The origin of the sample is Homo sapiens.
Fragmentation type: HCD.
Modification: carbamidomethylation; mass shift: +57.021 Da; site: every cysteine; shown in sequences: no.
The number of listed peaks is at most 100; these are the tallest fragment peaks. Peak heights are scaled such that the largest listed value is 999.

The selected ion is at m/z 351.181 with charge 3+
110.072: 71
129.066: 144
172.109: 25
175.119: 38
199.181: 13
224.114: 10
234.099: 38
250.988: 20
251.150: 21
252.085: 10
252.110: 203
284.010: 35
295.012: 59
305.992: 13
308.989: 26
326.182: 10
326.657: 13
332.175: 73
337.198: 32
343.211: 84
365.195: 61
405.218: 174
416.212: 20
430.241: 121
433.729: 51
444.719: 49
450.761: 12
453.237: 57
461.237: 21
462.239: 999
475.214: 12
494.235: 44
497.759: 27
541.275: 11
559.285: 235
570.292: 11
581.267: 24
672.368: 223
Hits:
1) GAGGHLESPAR (prob. 99%)
Mods: none
Chemical formula: C43H70N16O15
Source protein: Fanconi anemia core complex-associated protein 20 (FAAP20, Q6NZ36)
Precursor neutral mass: 1050.521 Da
Stretches of unproven order: P9-A10
Matched peaks: y1 175.119, y3 343.211, y3++ 172.109, y4 430.241, y5 559.285, y6 672.368, y7++ 405.218, y8++ 433.729, y9++ 462.239, y10++ 497.759, y10+++ 332.175, b2 129.066, y3-NH3 326.182, y5-H2O 541.275, y9-H2O++ 453.237, HL internal 251.150, GGH internal 252.110, GGHL internal 365.195, immonium H 110.072